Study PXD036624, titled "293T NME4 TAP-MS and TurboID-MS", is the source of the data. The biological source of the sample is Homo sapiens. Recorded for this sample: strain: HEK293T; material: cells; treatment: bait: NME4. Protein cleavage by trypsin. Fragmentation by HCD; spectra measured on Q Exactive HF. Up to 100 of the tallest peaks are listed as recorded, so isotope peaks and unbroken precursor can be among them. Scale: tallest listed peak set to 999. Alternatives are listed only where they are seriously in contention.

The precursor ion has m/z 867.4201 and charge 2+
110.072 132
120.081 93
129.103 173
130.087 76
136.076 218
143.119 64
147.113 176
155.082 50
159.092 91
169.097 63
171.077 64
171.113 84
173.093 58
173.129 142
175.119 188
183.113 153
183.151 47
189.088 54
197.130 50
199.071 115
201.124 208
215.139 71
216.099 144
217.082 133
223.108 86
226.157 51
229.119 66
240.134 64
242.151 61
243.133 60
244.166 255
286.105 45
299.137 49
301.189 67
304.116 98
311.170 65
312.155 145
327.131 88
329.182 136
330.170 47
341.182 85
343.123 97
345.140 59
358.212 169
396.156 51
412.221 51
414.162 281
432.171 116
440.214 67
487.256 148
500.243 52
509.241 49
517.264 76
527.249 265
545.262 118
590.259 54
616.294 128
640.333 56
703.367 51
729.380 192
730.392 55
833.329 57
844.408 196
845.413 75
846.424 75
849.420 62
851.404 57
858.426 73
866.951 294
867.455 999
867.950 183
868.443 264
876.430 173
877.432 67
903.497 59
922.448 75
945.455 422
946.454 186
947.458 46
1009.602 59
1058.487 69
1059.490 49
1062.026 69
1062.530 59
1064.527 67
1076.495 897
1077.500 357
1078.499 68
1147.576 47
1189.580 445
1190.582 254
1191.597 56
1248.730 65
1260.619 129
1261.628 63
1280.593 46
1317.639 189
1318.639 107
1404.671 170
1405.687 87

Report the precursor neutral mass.
1732.826 Da [(m/z − 1.00728) × 2].

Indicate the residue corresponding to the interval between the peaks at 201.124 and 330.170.
The distance between the peaks is 129.046, which fits the residue mass of glutamate (E), 129.043.

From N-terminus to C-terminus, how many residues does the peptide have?
Its length is 16 residues.

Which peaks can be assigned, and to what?
y1 147.113, y2 244.166, y3 358.212, y4 487.256, y5 616.294, y6 729.380, y7 844.408, y8 945.455, y9 1076.495, y10 1189.580, y11 1260.619, y12 1317.639, y13 1404.671, b2 201.124, b3 330.170, b6 545.262, y1-H2O 129.103, y1-NH3 130.087, y2-H2O 226.157, y3-NH3 341.182, y9-H2O 1058.487, b2-H2O 183.113, b3-H2O 312.155, b6-H2O 527.249, b7-H2O 640.333, a2 173.129, a6 517.264, internal-SE-CO 189.088, internal-SE-H2O 199.071, internal-LE-CO 215.139, internal-SGA 216.099, internal-SE 217.082, internal-DL 229.119, internal-GAI 242.151, internal-LE 243.133, internal-SES-H2O 286.105, internal-SES 304.116, internal-SGAI 329.182, internal-ESGA 345.140, y7 isotope 845.413, y7 2nd isotope 846.424, y8 isotope 946.454, y8 2nd isotope 947.458, y9-H2O isotope 1059.490, y9 isotope 1077.500, y9 2nd isotope 1078.499, y10 isotope 1190.582, y11 isotope 1261.628, y12 isotope 1318.639

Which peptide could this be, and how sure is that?
LSESGAIMTDLEENPK [99%]

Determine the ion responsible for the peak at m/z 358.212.
m/z 358.212 is assigned as y3, that is, the last 3 residues (NPK), charge 1+.

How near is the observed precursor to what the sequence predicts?
Taking 867.4167 as the calculated m/z, the error equals +3.9 ppm.

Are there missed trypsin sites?
None were missed.